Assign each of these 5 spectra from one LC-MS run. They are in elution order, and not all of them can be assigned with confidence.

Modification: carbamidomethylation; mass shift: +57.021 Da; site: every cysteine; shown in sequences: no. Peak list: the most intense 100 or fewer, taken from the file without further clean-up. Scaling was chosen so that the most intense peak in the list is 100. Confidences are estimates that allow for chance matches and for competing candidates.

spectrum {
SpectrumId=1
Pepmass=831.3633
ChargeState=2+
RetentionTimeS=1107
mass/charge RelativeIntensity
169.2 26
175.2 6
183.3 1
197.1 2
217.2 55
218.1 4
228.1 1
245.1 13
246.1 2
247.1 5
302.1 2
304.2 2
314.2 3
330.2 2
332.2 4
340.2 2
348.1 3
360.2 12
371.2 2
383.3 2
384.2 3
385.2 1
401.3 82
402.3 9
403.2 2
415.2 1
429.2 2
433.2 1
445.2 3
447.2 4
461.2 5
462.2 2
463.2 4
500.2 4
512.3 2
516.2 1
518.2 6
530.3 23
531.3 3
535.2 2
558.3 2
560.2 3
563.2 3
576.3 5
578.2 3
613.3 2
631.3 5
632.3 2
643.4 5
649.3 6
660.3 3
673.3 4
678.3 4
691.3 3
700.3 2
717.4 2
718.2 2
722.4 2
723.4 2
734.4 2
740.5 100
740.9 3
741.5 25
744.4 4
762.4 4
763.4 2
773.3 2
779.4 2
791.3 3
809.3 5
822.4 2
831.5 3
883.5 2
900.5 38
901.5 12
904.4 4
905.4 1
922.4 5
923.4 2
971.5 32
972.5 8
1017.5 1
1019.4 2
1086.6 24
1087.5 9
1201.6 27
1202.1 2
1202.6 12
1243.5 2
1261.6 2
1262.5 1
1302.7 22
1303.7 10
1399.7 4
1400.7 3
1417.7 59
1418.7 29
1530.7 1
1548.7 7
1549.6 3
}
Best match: IMDTDDACPLEPER
Confidence in the match: very high
Other candidates: none
Explained intensity: 77%; Backbone bonds with an ion: 12 of 13; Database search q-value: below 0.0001; Measured neutral mass: 1660.712 Da
Peak annotations: 175.2 -> y1+ | 217.2 -> a2+ | 245.1 -> b2+ | 332.2 -> a3+ | 360.2 -> b3+ | 384.2 -> y3-NH3+ | 401.3 -> y3+ | 402.3 -> y3+ isotope | 461.2 -> b4+ | 462.2 -> b4+ isotope | 512.3 -> y4-H2O+ | 530.3 -> y4+ | 531.3 -> y4+ isotope | 576.3 -> b5+ | 643.4 -> y5+ | 673.3 -> b6-H2O+ | 691.3 -> b6+ | 722.4 -> y6-H2O+ | 723.4 -> y6-NH3+ | 734.4 -> a7+ | 740.5 -> y6+ | 744.4 -> b7-H2O+ | 762.4 -> b7+ | 763.4 -> b7+ isotope | 883.5 -> y7-NH3+ | 900.5 -> y7+ | 901.5 -> y7+ isotope | 904.4 -> b8-H2O+ | 905.4 -> b8-H2O+ isotope | 922.4 -> b8+ | 923.4 -> b8+ isotope | 971.5 -> y8+ | 972.5 -> y8+ isotope | 1019.4 -> b9+ | 1086.6 -> y9+ | 1087.5 -> y9+ isotope | 1201.6 -> y10+ | 1261.6 -> b11+ | 1262.5 -> b11+ isotope | 1302.7 -> y11+ | 1303.7 -> y11+ isotope | 1399.7 -> y12-H2O+ | 1417.7 -> y12+ | 1418.7 -> y12+ isotope | 1548.7 -> y13+ | 1549.6 -> y13+ isotope

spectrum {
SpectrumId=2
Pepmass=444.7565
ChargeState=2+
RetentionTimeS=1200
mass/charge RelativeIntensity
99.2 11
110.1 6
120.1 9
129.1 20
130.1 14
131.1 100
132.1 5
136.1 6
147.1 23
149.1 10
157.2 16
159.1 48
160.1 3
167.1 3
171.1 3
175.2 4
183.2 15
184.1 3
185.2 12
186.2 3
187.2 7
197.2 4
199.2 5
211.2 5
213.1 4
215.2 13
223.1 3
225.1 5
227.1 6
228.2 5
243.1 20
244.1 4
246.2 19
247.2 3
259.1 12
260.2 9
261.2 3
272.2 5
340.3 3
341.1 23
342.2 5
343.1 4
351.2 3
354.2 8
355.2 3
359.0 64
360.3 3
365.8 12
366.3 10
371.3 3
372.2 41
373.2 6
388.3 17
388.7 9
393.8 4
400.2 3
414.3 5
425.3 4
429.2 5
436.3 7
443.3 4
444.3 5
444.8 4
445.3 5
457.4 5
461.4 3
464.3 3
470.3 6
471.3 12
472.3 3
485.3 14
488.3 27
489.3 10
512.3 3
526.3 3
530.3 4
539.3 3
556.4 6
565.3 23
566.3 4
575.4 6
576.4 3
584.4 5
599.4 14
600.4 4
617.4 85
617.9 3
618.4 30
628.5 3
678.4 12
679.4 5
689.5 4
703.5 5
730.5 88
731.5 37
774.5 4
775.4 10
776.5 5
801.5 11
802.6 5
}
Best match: SAIEELVK
Confidence in the match: very high
Other candidates: none
Explained intensity: 45%; Backbone bonds with an ion: 7 of 7; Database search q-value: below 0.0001; Measured neutral mass: 887.498 Da
Peak annotations: 129.1 -> y1-H2O+ | 131.1 -> a2+ | 147.1 -> y1+ | 159.1 -> b2+ | 246.2 -> y2+ | 272.2 -> b3+ | 365.8 -> y6++ | 470.3 -> y4-H2O+ | 471.3 -> y4-NH3+ | 472.3 -> y4-NH3+ isotope | 488.3 -> y4+ | 489.3 -> y4+ isotope | 512.3 -> b5-H2O+ | 530.3 -> b5+ | 599.4 -> y5-H2O+ | 617.4 -> y5+ | 730.5 -> y6+ | 731.5 -> y6+ isotope | 801.5 -> y7+ | 802.6 -> y7+ isotope

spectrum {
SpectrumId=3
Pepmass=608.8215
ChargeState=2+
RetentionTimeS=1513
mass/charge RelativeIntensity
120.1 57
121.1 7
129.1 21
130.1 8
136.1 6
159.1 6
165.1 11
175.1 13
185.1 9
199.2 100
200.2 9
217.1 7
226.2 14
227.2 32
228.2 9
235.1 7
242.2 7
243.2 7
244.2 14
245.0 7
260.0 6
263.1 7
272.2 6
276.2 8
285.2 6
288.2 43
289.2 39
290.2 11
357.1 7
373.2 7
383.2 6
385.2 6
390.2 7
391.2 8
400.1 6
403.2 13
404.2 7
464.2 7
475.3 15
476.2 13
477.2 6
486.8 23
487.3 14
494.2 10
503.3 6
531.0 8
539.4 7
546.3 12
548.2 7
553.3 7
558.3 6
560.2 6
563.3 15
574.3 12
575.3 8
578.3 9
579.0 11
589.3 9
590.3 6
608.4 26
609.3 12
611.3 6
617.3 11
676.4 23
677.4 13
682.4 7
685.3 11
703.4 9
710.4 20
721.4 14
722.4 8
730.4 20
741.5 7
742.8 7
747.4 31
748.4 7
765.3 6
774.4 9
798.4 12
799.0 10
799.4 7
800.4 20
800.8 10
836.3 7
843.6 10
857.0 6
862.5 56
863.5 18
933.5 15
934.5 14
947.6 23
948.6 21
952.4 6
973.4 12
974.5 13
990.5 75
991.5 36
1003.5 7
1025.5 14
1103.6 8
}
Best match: IIQDASWDLR
Confidence in the match: very high
Other candidates: none
Explained intensity: 38%; Backbone bonds with an ion: 9 of 9; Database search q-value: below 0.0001; Measured neutral mass: 1215.628 Da
Peak annotations: 159.1 -> imm. W | 175.1 -> y1+ | 199.2 -> a2+ | 227.2 -> b2+ | 288.2 -> y2+ | 385.2 -> y3-H2O+ | 403.2 -> y3+ | 589.3 -> y4+ | 611.3 -> b6-NH3+ | 676.4 -> y5+ | 677.4 -> y5+ isotope | 730.4 -> y6-NH3+ | 747.4 -> y6+ | 748.4 -> y6+ isotope | 862.5 -> y7+ | 863.5 -> y7+ isotope | 973.4 -> y8-NH3+ | 990.5 -> y8+ | 991.5 -> y8+ isotope | 1025.5 -> b9-NH3+ | 1103.6 -> y9+

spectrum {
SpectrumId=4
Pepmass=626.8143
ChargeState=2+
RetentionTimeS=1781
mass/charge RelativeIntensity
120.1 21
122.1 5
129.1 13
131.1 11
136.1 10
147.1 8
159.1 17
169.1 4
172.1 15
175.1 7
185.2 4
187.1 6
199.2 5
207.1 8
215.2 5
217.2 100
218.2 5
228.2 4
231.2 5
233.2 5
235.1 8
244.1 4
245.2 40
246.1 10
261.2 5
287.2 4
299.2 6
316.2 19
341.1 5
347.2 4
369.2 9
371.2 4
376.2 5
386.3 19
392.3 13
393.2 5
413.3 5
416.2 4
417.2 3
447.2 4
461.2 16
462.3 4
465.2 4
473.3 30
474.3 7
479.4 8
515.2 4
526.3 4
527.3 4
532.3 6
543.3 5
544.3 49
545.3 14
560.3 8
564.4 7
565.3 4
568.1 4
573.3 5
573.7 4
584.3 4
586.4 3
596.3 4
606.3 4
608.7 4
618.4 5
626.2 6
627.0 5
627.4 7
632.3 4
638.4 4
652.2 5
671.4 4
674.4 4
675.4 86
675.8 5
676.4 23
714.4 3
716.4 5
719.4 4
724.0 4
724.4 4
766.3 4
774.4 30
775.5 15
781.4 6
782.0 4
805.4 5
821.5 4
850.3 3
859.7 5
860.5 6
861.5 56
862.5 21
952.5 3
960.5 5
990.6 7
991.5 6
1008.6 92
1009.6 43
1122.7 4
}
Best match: MIFSVMASPNR
Confidence in the match: very high
Other candidates: none
Explained intensity: 61%; Backbone bonds with an ion: 8 of 10; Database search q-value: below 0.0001; Measured neutral mass: 1251.614 Da
Peak annotations: 120.1 -> imm. F | 175.1 -> y1+ | 217.2 -> a2+ | 245.2 -> b2+ | 369.2 -> y3-NH3+ | 386.3 -> y3+ | 392.3 -> b3+ | 461.2 -> b4-H2O+ | 462.3 -> b4-H2O+ isotope | 473.3 -> y4+ | 474.3 -> y4+ isotope | 479.4 -> b4+ | 544.3 -> y5+ | 545.3 -> y5+ isotope | 560.3 -> b5-H2O+ | 675.4 -> y6+ | 774.4 -> y7+ | 775.5 -> y7+ isotope | 861.5 -> y8+ | 862.5 -> y8+ isotope | 990.6 -> y9-H2O+ | 1008.6 -> y9+ | 1009.6 -> y9+ isotope

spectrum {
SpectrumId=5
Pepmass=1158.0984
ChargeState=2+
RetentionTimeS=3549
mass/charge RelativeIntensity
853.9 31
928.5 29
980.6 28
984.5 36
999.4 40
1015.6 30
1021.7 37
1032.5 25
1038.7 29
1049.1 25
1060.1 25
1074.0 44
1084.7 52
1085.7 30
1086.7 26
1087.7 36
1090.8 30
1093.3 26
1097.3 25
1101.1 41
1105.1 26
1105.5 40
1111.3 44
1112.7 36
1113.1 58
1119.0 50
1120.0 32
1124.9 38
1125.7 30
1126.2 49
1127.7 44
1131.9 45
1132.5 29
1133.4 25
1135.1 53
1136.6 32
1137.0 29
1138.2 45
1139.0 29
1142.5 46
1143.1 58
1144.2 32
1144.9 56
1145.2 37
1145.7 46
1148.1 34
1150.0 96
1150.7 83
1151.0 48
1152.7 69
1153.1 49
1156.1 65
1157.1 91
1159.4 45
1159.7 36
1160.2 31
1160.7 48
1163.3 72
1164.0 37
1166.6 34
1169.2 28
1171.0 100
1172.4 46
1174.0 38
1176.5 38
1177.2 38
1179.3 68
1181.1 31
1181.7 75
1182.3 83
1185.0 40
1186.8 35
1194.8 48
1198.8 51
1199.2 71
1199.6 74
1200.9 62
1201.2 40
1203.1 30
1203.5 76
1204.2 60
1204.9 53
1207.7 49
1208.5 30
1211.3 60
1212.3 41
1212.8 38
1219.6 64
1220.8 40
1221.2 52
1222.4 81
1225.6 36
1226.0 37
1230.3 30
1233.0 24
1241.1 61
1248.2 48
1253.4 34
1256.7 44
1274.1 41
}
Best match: VGLVGIGNCFSGLIQGIEYYR
Confidence in the match: low
Other candidates: none
Measured neutral mass: 2314.182 Da
Peak annotations: 928.5 -> y7+

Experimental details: The sample analysed here came from Nitrosopumilus maritimus SCM1. Digestion of the proteins employed trypsin. Acquired on Orbitrap Fusion. MS2 resolution: low (0.5 m/z tolerance).